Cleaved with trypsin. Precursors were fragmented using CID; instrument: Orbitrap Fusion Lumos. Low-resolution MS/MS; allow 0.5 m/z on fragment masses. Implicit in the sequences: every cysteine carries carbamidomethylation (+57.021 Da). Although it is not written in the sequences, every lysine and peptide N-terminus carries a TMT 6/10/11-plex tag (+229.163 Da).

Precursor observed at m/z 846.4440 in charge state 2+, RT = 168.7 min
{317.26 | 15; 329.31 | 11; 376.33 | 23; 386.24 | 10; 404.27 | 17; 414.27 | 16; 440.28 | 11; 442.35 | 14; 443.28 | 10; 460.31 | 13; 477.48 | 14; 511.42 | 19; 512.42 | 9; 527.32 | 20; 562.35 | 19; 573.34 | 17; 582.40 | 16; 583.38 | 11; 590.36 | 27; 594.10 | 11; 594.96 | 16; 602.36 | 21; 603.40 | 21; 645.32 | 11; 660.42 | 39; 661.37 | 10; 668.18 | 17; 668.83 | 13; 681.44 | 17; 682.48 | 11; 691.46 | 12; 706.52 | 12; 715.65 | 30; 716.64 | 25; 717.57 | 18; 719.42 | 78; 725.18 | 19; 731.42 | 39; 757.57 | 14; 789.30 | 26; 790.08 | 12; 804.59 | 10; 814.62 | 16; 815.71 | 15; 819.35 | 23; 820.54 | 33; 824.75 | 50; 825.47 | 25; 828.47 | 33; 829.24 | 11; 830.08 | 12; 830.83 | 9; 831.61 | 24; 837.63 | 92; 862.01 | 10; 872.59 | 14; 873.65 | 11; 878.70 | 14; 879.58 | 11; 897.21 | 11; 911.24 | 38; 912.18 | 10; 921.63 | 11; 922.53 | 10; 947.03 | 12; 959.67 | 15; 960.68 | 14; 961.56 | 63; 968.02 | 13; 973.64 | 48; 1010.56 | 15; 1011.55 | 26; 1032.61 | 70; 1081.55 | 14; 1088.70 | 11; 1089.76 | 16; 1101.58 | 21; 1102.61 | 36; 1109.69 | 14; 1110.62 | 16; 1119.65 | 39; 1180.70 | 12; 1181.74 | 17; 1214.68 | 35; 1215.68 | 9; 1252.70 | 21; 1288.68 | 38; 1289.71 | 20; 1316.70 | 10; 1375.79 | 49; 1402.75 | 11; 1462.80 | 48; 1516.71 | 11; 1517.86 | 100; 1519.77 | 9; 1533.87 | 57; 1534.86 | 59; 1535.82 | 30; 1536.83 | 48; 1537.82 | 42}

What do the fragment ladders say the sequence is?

The precursor at m/z 846.4440, charge 2+, has a neutral mass of 1690.873 Da.

y series, C-terminal residue first, counted from water plus a proton (19.018):
y(n) 460.31: +441.29 = a gap, not read here
y(n) 573.34: +113.03 = L/I
y(n) 660.42: +87.08 = S
y(n) 731.42: +71.00 = A
y(n) 973.64: +242.22 = a gap, perhaps E + L/I, or N + Q
y(n) 1102.61: +128.97 = E
y(n) 1288.68: +186.07 = W
y(n) 1375.79: +87.11 = S
Beyond the last y ion, up to the whole peptide (MH+): 316.09 = S with the terminal +229.16

The b series goes from the N-terminus, and its starting value is a proton (1.007):
b1 317.26: +316.25 = S with the terminal +229.16
b2 404.27: +87.01 = S
b3 590.36: +186.09 = W
b4 719.42: +129.06 = E
b6 961.56: +242.14 = a gap, perhaps E + L/I, or N + Q
b7 1032.61: +71.05 = A
b8 1119.65: +87.04 = S
b(n) 1402.75: +283.10 = a gap, perhaps P + W
b(n) 1517.86: +115.11 = D
MH+ less water exceeds the last b ion by 156.01, corresponding to R

From b 1402.75, y 460.31 and the neutral mass: 170.17 = a gap, perhaps A + V, or G + L/I

So far the sequence reads SSWE[242.14 Da]ASL[170.17 Da]DR, with masses in place of the unread parts. L = Leu or Ile.

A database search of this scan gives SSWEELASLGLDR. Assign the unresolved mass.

242.14: EL, 242.127 by calculation
170.17: GL, 170.106 by calculation
Whole peptide: calculated 1690.873 Da, measured 1690.873.

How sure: 99%
Peak annotations: [(1517.86, "b12"), (837.63, "precursor-18^2+"), (719.42, "b4"), (1032.61, "b7"), (961.56, "b6"), (1375.79, "y12"), (973.64, "y9"), (660.42, "y6"), (1119.65, "b8"), (731.42, "y7"), (1288.68, "y11"), (1102.61, "y10"), (1214.68, "b9-18"), (590.36, "b3"), (376.33, "a2"), (1101.58, "b8-18"), (562.35, "a3"), (404.27, "b2"), (573.34, "y5"), (317.26, "b1"), (442.35, "y4-18"), (460.31, "y4"), (691.46, "a4"), (1402.75, "b11"), (661.37, "y6 M+1"), (386.24, "b2-18 or y3-17"), (1215.68, "b9-18 M+1")]